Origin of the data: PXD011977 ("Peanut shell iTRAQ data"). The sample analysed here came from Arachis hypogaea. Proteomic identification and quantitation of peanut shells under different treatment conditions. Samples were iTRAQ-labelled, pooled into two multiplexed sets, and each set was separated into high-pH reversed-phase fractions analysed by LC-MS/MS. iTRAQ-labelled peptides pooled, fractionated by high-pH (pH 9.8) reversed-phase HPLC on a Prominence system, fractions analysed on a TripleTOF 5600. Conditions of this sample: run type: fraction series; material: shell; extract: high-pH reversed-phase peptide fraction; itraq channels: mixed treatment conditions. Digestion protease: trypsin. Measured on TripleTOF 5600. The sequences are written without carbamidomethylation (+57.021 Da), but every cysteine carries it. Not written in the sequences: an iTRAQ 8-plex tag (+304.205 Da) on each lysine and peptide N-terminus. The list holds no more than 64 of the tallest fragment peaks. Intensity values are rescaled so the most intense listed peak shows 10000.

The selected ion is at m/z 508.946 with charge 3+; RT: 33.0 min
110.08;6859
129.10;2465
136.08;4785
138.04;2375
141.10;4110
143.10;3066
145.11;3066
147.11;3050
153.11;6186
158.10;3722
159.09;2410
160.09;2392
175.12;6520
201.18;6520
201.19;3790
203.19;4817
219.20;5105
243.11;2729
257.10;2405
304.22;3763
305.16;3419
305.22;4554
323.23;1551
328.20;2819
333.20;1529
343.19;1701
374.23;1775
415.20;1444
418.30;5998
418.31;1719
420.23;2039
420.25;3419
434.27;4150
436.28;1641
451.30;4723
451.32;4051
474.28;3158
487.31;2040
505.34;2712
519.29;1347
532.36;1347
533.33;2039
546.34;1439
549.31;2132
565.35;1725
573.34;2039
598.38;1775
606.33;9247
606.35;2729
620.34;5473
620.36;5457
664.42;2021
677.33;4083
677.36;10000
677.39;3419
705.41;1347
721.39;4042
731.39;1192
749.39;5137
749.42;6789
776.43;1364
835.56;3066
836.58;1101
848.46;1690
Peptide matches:
#1 LSDEVAGNLFR (firm, 99%)
Molecular formula: C60[13C]7H109N18[15N]O21; Theoretical neutral mass: 1523.8251 Da; Matched intensity: 22%; Cleavages seen: 8 of 10; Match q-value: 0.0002; Observed mass: 1523.816 Da; Order not fixed by the main ion series: N8-F10
Explained peaks:
mz,ion
175.12,y1 +R
549.31,y4 +NLF
606.33,y5 +G
776.43,y7 +VA
418.30,b1 +L
505.34,b2 +S
620.36,b3 +D
749.39,b4 +E
848.46,b5 +V
305.16,y2-NH3
487.31,b2-H2O
731.39,b4-H2O